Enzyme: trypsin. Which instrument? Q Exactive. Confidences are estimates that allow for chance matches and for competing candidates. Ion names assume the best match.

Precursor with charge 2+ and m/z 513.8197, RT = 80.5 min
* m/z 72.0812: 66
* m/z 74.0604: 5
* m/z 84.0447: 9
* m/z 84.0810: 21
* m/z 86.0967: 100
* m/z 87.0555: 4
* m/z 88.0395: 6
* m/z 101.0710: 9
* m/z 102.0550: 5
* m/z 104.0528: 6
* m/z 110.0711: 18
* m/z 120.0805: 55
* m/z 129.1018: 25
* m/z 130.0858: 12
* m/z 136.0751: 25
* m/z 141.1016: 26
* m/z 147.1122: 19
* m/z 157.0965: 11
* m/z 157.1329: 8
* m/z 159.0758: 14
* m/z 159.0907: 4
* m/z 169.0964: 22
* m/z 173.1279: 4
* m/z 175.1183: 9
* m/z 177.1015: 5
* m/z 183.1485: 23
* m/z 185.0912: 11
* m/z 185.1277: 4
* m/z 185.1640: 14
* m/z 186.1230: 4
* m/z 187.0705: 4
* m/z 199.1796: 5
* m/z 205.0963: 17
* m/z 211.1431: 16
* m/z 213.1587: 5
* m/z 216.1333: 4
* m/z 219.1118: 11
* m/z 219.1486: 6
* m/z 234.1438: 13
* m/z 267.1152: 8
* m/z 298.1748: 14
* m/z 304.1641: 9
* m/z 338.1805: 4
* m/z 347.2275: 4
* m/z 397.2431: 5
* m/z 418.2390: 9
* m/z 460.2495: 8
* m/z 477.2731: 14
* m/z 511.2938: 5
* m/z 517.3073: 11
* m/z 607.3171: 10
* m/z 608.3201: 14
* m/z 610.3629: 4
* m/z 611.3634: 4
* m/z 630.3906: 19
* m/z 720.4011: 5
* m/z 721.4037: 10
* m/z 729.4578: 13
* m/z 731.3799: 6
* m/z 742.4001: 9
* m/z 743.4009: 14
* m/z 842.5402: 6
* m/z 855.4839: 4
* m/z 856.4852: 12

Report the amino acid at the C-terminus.
R (arginine).

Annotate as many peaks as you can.
175.1183 → y1 +R
418.2390 → y4 +GVS
517.3073 → y5 +V
630.3906 → y6 +L
729.4578 → y7 +V
842.5402 → y8 +L
185.0912 → b2 +SP
298.1748 → b3 +L
397.2431 → b4 +V
157.0965 → a2
72.0812 → immonium V
86.0967 → immonium L/I

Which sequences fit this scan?
SPLVLVGVSR [99%]